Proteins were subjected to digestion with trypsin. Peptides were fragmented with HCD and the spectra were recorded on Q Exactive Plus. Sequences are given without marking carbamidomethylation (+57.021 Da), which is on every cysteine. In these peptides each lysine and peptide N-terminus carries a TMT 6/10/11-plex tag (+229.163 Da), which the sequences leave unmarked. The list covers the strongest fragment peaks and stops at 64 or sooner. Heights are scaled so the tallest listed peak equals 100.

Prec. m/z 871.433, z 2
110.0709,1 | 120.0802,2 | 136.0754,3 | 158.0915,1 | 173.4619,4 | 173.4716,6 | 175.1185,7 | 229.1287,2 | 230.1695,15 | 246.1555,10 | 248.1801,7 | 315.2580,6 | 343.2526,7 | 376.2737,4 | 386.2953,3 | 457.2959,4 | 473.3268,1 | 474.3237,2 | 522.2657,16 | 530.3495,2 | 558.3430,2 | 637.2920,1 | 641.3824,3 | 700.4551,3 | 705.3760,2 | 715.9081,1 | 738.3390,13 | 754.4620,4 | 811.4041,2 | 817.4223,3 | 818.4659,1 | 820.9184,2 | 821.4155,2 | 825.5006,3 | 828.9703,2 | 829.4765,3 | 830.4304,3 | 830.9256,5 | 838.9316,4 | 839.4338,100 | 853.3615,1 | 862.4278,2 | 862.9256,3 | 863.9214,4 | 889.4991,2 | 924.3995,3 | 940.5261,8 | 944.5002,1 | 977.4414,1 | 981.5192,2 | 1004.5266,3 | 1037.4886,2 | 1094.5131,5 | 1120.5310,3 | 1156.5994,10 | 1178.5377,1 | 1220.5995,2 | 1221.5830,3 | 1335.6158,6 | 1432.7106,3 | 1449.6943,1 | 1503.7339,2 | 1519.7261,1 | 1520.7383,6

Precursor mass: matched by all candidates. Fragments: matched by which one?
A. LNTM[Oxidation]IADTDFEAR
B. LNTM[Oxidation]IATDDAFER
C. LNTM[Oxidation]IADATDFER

Answer A: LNTM[Oxidation]IADTDFEAR.

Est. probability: 99%
What each peak is: immonium F = 120.08, y1-NH3 = 158.09, y1 = 175.12, y2-NH3 = 229.13, tag ion = 230.17, y2 = 246.16, a1 = 315.26, b1 = 343.25, b2 = 457.30, y4 = 522.27, a3 = 530.35, b3 = 558.34, y5 = 637.29, b4-CH4SO = 641.38, b4 = 705.38, y6 = 738.34, b5-CH4SO = 754.46, b5 = 818.47, b6-CH4SO = 825.50, parent-CH4SO++ = 839.43, y7 = 853.36, parent-H2O++ = 862.43, parent-NH3++ = 862.93, b6 = 889.50, y8 = 924.40, b7-CH4SO = 940.53, b7 = 1004.53, y9 = 1037.49, y10-CH4SO = 1120.53, b9-CH4SO = 1156.60, b9 = 1220.60, y12-CH4SO = 1335.62, b11-CH4SO = 1432.71